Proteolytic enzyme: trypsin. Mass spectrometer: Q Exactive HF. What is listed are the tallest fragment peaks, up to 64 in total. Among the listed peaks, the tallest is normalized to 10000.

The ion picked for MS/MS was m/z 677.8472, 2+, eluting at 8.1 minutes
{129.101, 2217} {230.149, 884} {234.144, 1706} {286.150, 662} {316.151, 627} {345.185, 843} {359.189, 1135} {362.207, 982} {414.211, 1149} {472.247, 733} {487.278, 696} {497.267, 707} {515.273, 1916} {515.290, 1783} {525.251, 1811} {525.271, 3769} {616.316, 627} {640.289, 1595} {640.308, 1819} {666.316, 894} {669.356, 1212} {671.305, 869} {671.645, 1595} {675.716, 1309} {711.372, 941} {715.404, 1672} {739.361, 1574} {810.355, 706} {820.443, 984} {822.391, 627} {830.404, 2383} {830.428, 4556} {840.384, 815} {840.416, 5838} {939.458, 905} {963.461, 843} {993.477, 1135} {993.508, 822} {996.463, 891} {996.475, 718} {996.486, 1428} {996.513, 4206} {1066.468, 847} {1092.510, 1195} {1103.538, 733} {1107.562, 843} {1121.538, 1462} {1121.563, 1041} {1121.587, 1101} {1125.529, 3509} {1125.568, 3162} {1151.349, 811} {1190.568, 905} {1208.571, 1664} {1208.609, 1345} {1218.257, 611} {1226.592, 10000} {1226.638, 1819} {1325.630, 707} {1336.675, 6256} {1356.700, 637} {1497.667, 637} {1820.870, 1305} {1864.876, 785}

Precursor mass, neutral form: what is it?
1353.680 Da, calculated as (m/z − 1.00728) × 2.

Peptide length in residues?
Residue count: 12.

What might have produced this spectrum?
1. KTEGVTVDYQSK (confident, 99%)

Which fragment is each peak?
234.144 is y(2) +SK; 362.207 is y(3) +Q; 525.271 is y(4) +Y; 640.289 is y(5) +D; 739.361 is y(6) +V; 840.416 is y(7) +T; 996.513 is y(9) +GV; 1125.529 is y(10) +E; 1226.592 is y(11) +T; 230.149 is b(2) +KT; 359.189 is b(3) +E; 515.290 is b(5) +GV; 715.404 is b(7) +TV; 830.428 is b(8) +D; 993.477 is b(9) +Y; 1121.538 is b(10) +Q; 1208.571 is b(11) +S; 129.101 is y(1)-H2O; 822.391 is y(7)-H2O; 497.267 is b(5)-H2O; 1103.538 is b(10)-H2O; 1190.568 is b(11)-H2O; 316.151 is int TVD

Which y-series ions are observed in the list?
y2, y3, y4, y5, y6, y7, y9, y10 and y11.

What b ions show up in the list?
b2, b3, b5, b7, b8, b9, b10 and b11.